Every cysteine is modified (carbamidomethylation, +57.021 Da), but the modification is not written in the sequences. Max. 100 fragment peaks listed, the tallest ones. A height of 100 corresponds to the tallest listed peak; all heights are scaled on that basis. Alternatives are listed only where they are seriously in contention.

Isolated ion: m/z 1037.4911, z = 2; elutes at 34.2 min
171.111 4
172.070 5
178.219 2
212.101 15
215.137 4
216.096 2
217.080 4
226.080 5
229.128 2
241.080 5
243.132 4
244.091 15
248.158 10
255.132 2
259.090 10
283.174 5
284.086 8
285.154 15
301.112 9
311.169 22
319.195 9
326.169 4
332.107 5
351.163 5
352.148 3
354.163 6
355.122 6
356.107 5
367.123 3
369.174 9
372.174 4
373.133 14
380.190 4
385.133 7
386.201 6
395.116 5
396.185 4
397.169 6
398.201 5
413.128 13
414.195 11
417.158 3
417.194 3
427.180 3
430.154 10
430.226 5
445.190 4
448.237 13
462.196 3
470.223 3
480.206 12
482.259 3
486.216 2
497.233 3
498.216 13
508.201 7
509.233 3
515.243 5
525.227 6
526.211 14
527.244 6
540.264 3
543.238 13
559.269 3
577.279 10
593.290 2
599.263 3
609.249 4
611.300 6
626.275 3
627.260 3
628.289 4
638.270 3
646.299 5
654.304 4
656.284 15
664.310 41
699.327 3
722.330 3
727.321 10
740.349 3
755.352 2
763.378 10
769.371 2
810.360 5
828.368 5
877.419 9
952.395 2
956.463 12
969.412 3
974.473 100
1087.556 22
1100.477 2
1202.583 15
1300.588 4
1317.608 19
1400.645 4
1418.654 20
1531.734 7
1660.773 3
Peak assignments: 171.111 -> b2, 172.070 -> internal GN, 212.101 -> internal PN, 215.137 -> internal LT, 216.096 -> internal NE-CO, 217.080 -> internal TN(+0.98), 226.080 -> internal NE-H2O, 241.080 -> internal EE-H2O, 243.132 -> internal EL, 244.091 -> internal NE, 248.158 -> y2, 259.090 -> internal EE, 285.154 -> b3, 301.112 -> internal GNE, 311.169 -> internal PNV, 319.195 -> y3, 326.169 -> internal DIP, 332.107 -> internal TN(+0.98)D, 354.163 -> internal EEL-H2O, 355.122 -> internal NEE-H2O, 372.174 -> internal EEL, 373.133 -> internal NEE, 386.201 -> a4, 396.185 -> b4-H2O, 397.169 -> b4-NH3, 398.201 -> internal PNVS, 414.195 -> b4, 417.158 -> internal SEEA, 430.154 -> internal GNEE, 430.226 -> y4-H2O, 445.190 -> internal LTN(+0.98)D, 448.237 -> y4, 486.216 -> internal NEEL, 515.243 -> a5, 525.227 -> b5-H2O, 526.211 -> b5-NH3, 527.244 -> internal PNVSE, 543.238 -> b5, 559.269 -> y5-H2O, 577.279 -> y5, 646.299 -> y6-H2O, 656.284 -> internal PNVSEE, 664.310 -> y6, 763.378 -> y7, 877.419 -> y8, 956.463 -> y9-H2O, 969.412 -> b9-H2O, 974.473 -> y9, 1087.556 -> y10, 1202.583 -> y11, 1300.588 -> y12-NH3, 1317.608 -> y12, 1400.645 -> y13-H2O, 1418.654 -> y13, 1531.734 -> y14, 1660.773 -> y15
Match: LGNEELTN(+0.98)DIPNVSEEATK
Estimated probability: 99%
Modified residues: deamidation on N8 | Elemental formula: C86H140N22O37 | Bonds covered: 16 of 18 | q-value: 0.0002 | From protein: DNA-directed RNA polymerase subunit beta (rpoB, A5FIJ3) | Protein positions: 810-828 | Order not fixed by the main ion series: L1-G2, T18-K19

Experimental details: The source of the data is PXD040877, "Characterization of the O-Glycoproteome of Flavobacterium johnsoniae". The material is from Flavobacterium johnsoniae UW101. Sample details: strain: UW101; material: soluble fraction; extract: SDS-PAGE gel bands, trypsin digest. Protease used: trypsin. Source instrument: Orbitrap Fusion Lumos.